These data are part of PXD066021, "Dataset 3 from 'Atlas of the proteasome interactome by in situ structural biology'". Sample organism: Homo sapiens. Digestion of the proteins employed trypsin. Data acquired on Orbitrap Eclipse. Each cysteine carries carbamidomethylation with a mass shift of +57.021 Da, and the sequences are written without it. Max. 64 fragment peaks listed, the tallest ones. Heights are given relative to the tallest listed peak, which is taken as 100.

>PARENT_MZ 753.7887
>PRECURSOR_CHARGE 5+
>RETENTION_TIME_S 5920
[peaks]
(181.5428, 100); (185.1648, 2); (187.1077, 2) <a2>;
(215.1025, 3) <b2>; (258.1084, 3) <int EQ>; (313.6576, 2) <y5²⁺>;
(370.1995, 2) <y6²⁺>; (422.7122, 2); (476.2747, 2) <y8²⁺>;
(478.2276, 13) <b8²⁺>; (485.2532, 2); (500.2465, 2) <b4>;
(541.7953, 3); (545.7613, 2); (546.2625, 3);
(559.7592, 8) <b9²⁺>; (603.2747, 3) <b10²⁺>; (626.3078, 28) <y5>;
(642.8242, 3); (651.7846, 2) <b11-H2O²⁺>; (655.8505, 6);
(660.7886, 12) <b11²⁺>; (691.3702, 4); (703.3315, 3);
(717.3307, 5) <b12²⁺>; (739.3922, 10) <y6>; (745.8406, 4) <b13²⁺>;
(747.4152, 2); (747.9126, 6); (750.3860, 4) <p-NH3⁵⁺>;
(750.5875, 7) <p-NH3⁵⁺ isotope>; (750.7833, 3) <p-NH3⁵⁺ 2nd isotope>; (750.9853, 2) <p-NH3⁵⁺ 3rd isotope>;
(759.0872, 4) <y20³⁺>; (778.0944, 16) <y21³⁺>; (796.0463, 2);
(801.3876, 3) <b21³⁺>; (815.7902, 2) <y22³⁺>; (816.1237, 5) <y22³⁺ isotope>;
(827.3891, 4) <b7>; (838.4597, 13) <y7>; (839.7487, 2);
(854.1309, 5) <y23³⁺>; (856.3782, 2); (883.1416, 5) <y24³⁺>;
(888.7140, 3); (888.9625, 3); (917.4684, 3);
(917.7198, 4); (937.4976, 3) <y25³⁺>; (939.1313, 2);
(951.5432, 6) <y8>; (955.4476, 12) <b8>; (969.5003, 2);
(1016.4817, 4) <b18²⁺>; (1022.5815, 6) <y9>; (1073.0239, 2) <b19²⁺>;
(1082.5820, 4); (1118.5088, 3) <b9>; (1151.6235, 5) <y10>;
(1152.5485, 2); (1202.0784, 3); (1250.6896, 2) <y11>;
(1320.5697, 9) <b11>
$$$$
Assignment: VDERPTEQYSDIGGLDKQIQELVEAIVLPMNHK
Est. probability: 99%
PTMs: none
Elemental formula: C164H266N44O55S
Monoisotopic mass: 3763.9091 Da
Precursor error: -0.5 ppm
Bond coverage: 19 of 32
Protein match: 26S proteasome regulatory subunit 6A (PSMC3, P17980)
Neutral mass: 3763.907 Da
Cleavage: one end was not made by the enzyme